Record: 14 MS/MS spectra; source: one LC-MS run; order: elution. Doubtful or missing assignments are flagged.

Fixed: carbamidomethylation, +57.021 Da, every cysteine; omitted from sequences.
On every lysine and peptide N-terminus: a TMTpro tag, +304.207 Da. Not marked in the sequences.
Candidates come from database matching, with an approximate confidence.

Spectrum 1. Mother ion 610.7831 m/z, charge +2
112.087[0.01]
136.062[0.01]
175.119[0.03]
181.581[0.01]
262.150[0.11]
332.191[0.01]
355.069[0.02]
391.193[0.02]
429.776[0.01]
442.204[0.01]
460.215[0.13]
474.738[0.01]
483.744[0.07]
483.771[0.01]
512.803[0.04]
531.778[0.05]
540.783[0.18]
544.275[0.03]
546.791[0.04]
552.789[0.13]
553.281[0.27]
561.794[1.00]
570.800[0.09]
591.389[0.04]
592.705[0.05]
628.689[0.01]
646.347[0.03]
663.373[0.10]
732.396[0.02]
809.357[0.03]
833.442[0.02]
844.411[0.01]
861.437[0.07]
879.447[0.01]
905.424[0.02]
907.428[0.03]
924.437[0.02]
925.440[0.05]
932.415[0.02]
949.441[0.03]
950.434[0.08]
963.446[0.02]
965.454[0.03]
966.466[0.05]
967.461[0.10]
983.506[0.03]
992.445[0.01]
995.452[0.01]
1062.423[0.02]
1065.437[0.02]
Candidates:
1. SRDS[+79.9663]ESR - low, 55%
Fragment annotation: 175.119: y1, 262.150: y2, 391.193: y3, 663.373: b3, 460.215: y4-H3PO4, 646.347: b3-NH3, 732.396: b4-H3PO4, 861.437: b5-H3PO4, 474.738: b6-H3PO4++, 561.794: precursor-H3PO4++, 112.087: immonium R-NH3

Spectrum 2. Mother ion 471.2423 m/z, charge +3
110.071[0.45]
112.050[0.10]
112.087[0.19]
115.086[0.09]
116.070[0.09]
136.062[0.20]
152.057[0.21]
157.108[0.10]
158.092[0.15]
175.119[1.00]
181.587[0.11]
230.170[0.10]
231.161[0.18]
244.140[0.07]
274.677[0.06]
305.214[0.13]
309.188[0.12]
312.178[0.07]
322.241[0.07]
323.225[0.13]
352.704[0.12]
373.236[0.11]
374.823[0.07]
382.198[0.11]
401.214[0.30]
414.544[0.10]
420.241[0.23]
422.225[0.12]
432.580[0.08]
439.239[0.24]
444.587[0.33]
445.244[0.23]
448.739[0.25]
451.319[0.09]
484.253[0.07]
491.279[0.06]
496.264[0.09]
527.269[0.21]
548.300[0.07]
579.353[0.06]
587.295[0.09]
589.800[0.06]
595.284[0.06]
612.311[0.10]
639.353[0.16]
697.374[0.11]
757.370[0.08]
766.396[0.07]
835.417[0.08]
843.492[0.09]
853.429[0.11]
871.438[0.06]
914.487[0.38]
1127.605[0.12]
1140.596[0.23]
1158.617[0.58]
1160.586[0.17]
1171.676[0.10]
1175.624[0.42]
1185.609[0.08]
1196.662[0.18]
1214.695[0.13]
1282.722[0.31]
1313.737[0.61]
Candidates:
1. RSS[+79.9663]GLSQHR - fairly high, 85%
PTMs: phosphorylation on S3
Elemental formula: C48[13C]7H96N19[15N]2O20P
Order not fixed by the main ion series: G4-L5, S6-Q7
Fragment annotation: 175.119: y1, 312.178: y2, 527.269: y4, 697.374: y6, 231.161: b1++, 274.677: b2++, 157.108: y1-H2O, 158.092: y1-NH3, 422.225: y3-H2O, 766.396: y7-H3PO4, 853.429: y8-H3PO4, 309.188: b3-H3PO4++, 110.071: immonium H, 112.087: immonium R-NH3, 305.214: whole tag

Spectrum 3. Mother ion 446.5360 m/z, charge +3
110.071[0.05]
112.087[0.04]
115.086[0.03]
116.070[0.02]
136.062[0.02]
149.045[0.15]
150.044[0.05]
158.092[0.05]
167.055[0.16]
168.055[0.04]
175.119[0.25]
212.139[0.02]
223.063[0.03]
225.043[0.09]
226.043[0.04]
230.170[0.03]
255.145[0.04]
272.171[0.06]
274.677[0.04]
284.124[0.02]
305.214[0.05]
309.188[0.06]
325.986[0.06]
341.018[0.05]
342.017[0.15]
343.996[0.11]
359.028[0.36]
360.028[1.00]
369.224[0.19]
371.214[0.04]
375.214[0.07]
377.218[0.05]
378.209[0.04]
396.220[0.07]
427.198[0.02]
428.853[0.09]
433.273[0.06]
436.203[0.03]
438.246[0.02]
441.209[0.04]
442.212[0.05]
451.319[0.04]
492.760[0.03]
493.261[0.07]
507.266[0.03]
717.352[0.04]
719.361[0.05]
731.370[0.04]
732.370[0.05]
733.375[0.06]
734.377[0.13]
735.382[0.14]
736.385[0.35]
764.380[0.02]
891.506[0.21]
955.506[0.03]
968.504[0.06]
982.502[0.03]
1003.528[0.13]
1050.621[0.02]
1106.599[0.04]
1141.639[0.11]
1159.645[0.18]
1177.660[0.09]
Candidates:
1. SRS[+79.9663]SS[+79.9663]PPR - low, 60%
2. SRSS[+79.9663]S[+79.9663]PPR - very low, 10%
3. SRS[+79.9663]S[+79.9663]SPPR - very low, 5%
4. S[+79.9663]RSSS[+79.9663]PPR - very low, 5%
Fragment annotation for the leading candidate: 175.119: y1, 272.171: y2, 369.224: y3, 274.677: b2++, 158.092: y1-NH3, 255.145: y2-NH3, 438.246: y4-H3PO4, 309.188: b3-H3PO4++, 436.203: b5-H3PO4++, 112.087: immonium R-NH3, 305.214: whole tag

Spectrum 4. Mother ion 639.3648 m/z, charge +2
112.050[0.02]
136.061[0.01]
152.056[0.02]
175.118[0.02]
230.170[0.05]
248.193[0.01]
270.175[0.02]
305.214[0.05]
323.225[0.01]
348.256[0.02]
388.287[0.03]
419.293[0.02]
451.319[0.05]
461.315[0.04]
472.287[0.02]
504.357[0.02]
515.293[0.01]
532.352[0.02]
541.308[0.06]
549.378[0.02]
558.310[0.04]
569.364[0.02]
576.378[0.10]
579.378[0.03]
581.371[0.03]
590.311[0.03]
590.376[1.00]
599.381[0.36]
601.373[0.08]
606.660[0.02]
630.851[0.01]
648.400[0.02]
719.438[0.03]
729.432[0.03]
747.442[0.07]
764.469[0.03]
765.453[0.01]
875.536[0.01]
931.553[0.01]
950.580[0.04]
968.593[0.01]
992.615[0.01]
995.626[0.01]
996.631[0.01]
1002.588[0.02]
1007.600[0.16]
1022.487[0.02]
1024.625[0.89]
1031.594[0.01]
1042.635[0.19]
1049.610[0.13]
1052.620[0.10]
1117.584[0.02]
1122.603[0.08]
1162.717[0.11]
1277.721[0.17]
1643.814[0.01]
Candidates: no peptide assigned

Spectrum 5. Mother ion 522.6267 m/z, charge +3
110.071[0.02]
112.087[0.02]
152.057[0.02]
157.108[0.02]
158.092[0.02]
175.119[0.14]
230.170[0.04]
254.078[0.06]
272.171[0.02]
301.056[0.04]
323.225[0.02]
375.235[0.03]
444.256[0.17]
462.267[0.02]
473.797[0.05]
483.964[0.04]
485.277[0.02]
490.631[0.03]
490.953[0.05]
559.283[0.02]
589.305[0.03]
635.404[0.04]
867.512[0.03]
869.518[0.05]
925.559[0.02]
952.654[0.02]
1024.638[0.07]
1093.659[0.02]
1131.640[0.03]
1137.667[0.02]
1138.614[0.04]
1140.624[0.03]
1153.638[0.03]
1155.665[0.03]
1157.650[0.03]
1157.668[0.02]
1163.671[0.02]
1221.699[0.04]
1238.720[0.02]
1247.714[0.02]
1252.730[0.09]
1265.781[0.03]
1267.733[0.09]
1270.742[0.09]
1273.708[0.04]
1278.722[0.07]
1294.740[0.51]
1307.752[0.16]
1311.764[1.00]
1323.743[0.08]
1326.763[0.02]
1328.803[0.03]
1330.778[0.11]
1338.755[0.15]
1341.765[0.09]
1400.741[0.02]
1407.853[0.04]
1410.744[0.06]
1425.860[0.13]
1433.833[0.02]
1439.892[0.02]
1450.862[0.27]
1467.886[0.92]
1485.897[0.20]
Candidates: no peptide assigned

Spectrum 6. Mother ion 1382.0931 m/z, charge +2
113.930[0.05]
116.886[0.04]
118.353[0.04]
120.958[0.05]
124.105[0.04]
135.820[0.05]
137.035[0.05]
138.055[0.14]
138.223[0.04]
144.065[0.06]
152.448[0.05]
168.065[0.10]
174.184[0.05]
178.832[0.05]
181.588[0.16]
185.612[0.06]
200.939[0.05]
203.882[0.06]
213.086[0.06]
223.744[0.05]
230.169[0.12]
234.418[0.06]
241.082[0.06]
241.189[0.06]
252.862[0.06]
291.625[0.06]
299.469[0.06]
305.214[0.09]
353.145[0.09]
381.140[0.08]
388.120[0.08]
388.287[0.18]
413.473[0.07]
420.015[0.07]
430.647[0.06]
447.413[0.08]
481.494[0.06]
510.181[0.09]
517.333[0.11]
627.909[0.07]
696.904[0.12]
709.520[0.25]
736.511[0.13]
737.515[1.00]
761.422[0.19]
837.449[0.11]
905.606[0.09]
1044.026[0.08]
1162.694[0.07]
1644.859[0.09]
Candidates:
1. KPAQETEETSS[+79.9663]QES[+79.9663]AEED - very low, 15%
2. KPAQETEETS[+79.9663]SQES[+79.9663]AEED - very low, 15%
3. KPAQETEETS[+79.9663]S[+79.9663]QESAEED - very low, 10%
4. KPAQETEET[+79.9663]SSQES[+79.9663]AEED - very low, 5%
Fragment annotation for the leading candidate: 737.515: b1, 905.606: b3, 1162.694: b5, 709.520: a1, 305.214: whole tag

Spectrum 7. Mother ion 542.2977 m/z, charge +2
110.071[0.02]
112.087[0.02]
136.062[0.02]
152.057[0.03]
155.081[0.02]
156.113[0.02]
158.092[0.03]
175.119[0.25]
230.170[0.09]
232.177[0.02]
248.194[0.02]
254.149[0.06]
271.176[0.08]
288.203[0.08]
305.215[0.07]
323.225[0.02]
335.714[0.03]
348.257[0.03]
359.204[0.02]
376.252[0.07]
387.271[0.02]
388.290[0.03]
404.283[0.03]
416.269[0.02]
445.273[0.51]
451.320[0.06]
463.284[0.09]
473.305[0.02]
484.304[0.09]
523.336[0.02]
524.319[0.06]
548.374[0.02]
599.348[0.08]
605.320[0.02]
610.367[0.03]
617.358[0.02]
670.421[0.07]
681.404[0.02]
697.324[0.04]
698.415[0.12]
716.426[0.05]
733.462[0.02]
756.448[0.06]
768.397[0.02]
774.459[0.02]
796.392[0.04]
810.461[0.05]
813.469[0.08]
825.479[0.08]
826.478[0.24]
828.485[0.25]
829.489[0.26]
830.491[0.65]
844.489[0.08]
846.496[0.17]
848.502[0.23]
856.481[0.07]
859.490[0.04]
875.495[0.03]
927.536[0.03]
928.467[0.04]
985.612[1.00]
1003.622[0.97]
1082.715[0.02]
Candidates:
1. AS[+79.9663]PGVIR - fairly high, 85%
PTMs: phosphorylation on S2
Elemental formula: C38[13C]7H80N11[15N]2O15P
Order not fixed by the main ion series: P3-G4
Fragment annotation: 175.119: y1, 288.203: y2, 387.271: y3, 271.176: y5++, 376.252: b1, 697.324: b4, 796.392: b5, 158.092: y1-NH3, 524.319: y5-NH3, 610.367: y6-H3PO4, 445.273: b2-H3PO4, 599.348: b4-H3PO4, 698.415: b5-H3PO4, 348.257: a1, 768.397: a5, 254.149: int PGV, 112.087: immonium R-NH3, 305.215: whole tag

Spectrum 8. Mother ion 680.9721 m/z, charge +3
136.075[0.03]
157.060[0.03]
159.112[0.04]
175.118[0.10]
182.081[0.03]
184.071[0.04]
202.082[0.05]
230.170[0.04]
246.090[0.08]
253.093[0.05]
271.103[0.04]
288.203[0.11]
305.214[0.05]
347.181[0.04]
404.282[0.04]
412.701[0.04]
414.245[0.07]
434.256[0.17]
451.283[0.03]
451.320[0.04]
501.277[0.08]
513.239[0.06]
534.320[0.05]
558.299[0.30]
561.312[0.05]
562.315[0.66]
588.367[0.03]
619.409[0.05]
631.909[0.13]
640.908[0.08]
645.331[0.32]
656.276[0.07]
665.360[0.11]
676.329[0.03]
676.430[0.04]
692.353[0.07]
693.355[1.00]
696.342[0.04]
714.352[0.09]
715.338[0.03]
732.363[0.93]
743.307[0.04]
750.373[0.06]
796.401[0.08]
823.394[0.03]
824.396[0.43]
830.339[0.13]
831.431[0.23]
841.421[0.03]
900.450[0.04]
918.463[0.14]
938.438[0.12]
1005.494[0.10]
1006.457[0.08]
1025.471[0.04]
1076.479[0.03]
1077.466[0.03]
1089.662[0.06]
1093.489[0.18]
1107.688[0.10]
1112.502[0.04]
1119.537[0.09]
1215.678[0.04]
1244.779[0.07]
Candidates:
1. EQMMNSSVSSGSGS[+79.9663]LR - fairly high, 90%
2. EQMMNSSVSSGS[+79.9663]GSLR - very low, 5%
PTMs: phosphorylation on S14
Elemental formula: C71[13C]7H135N22[15N]2O33PS2
Order not fixed by the main ion series: G11-S14
Fragment annotation for the leading candidate: 175.118: y1, 288.203: y2, 656.276: y6, 743.307: y7, 830.339: y8, 434.256: b1, 562.315: b2, 693.355: b3, 824.396: b4, 938.438: b5, 1025.471: b6, 1112.502: b7, 414.245: y4-H3PO4, 501.277: y5-H3PO4, 558.299: y6-H3PO4, 645.331: y7-H3PO4, 732.363: y8-H3PO4, 831.431: y9-H3PO4, 918.463: y10-H3PO4, 1005.494: y11-H3PO4, 1119.537: y12-H3PO4, 676.329: b3-NH3, 534.320: a2, 665.360: a3, 796.401: a4, 184.071: int NS-H2O, 202.082: int NS, 246.090: int MN, 305.214: whole tag

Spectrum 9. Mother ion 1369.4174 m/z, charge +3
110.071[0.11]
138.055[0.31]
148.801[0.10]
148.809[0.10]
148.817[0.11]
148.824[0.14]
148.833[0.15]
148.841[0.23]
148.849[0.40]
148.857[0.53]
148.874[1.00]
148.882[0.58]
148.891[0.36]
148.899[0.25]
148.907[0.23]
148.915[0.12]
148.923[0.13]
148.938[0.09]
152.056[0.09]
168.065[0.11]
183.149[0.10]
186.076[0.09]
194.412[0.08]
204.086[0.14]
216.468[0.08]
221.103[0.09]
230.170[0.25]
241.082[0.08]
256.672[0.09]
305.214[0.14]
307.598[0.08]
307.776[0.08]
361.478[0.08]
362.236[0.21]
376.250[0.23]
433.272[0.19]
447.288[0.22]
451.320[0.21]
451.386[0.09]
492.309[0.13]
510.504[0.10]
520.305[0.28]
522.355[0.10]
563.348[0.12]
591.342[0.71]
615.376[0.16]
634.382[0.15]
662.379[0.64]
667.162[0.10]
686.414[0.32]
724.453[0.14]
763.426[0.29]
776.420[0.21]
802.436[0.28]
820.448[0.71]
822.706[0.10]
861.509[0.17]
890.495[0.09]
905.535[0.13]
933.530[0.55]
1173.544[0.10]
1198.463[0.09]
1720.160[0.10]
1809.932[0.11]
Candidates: no peptide assigned

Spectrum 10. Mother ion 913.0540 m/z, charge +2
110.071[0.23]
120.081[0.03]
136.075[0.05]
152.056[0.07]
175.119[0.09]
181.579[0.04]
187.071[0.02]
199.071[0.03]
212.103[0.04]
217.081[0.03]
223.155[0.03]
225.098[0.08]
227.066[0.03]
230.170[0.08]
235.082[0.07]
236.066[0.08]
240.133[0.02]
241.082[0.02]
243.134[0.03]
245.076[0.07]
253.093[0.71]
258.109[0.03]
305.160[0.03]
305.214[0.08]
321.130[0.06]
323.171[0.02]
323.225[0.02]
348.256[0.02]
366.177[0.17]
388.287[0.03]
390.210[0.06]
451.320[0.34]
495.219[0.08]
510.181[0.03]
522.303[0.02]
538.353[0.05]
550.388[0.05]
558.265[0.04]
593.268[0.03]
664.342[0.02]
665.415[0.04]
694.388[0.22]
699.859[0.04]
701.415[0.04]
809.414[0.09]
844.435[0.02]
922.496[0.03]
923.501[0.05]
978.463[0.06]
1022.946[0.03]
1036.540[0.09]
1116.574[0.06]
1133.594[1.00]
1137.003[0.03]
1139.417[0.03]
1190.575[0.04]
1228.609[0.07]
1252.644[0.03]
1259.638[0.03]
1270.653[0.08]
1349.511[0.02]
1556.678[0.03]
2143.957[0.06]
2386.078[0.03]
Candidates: unassigned

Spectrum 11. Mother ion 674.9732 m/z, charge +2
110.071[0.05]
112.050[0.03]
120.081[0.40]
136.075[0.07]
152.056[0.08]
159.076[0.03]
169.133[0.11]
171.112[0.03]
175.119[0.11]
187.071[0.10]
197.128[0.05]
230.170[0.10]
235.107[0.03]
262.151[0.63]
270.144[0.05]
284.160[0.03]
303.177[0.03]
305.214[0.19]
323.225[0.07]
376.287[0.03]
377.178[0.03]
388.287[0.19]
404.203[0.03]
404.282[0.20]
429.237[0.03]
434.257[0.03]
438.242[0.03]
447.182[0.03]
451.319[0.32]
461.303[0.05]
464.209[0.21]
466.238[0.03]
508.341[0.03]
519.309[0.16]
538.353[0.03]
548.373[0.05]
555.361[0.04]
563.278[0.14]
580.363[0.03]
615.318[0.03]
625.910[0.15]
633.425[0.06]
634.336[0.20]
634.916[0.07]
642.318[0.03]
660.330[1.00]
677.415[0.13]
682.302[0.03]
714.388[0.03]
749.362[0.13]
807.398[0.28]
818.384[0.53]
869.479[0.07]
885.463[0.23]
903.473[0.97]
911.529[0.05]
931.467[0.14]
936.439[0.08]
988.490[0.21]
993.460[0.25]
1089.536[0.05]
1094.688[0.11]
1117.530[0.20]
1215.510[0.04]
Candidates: not identified

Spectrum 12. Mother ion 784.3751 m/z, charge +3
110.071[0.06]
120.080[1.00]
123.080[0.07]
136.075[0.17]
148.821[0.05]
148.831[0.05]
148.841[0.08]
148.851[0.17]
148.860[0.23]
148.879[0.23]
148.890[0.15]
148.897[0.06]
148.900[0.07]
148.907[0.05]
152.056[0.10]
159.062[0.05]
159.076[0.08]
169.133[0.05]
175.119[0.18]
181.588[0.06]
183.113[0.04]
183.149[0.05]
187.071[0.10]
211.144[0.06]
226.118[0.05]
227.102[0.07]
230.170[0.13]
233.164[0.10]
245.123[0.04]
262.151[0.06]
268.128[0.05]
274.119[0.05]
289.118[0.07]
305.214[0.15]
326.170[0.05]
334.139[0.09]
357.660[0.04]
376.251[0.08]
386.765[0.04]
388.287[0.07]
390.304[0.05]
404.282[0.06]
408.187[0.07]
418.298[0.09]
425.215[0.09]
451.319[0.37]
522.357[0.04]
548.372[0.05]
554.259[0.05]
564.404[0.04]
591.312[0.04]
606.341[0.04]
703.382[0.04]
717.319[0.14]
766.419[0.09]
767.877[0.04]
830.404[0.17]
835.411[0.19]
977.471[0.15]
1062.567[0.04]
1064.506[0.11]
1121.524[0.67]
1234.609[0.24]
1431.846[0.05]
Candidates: unknown

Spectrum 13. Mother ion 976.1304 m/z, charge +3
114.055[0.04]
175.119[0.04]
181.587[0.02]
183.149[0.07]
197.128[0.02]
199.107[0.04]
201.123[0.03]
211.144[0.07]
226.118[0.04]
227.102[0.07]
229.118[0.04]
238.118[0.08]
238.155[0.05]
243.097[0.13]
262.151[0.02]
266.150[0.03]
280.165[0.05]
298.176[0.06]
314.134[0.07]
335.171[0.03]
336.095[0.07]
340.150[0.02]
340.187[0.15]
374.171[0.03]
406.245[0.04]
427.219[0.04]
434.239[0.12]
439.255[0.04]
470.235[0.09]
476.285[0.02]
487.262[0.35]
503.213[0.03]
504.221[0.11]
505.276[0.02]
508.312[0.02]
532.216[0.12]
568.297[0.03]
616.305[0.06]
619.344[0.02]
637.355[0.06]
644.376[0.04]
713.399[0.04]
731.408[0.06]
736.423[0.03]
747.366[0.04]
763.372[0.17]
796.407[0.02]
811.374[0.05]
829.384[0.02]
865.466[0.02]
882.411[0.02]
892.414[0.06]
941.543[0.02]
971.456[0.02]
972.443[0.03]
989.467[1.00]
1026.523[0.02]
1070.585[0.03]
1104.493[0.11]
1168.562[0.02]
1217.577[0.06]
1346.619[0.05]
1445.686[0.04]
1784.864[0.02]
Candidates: unassigned

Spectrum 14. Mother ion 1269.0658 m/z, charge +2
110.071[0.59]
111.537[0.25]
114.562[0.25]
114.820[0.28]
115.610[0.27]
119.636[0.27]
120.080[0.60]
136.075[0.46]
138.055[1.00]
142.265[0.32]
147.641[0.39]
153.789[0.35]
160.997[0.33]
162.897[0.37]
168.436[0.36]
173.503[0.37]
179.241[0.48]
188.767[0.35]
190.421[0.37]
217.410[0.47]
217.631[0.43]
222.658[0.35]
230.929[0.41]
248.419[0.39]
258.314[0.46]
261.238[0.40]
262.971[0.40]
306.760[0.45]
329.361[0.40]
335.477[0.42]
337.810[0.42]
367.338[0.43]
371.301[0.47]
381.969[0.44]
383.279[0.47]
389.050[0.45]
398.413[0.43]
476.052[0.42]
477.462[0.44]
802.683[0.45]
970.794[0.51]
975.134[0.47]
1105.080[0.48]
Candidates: no peptide assigned

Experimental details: organism=Mus musculus. Sample details: material: chondrocytes; extract: phosphopeptide enriched (Fe-NTA); fraction: 03. The protease used was trypsin. Instrument: Orbitrap Fusion Lumos.